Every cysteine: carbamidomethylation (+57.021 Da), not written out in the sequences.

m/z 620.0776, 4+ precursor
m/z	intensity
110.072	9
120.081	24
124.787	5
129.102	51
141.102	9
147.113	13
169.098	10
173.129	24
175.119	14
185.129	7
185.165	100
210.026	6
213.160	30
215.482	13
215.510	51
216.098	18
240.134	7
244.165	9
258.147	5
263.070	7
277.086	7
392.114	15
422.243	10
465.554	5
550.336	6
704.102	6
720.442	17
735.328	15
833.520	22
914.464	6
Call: LVSQKFEDPAEGEDVLVAKFQK
P(correct): 0.90
Modified residues: none
Calculated monoisotopic mass: 2476.2850 Da
Precursor mass error: -1.5 ppm
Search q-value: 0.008
Precursor neutral mass: 2476.281 Da
Order taken from the database: L1-V2, S3-V15, V17-A18, F20-Q21
Peaks accounted for: 120.081 is imm. F; 129.102 is y1-18; 141.102 is internal PA-28; 147.113 is y1; 169.098 is internal PA; 185.165 is a2; 213.160 is b2; 216.098 is internal SQ; 258.147 is y2-17; 422.243 is y3; 550.336 is y4; 720.442 is y6; 833.520 is y7

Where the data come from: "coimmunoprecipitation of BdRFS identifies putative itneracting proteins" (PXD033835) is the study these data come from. organism=Brachypodium distachyon. Experimental condition: material: leaf; health: healthy; extract: co-immunoprecipitation eluate, in-gel trypsin digest. Proteins were proteolysed with trypsin. Mass spectrometer: Q Exactive HF. Fragments with a clear isotope pattern were recalculated as singly charged ions.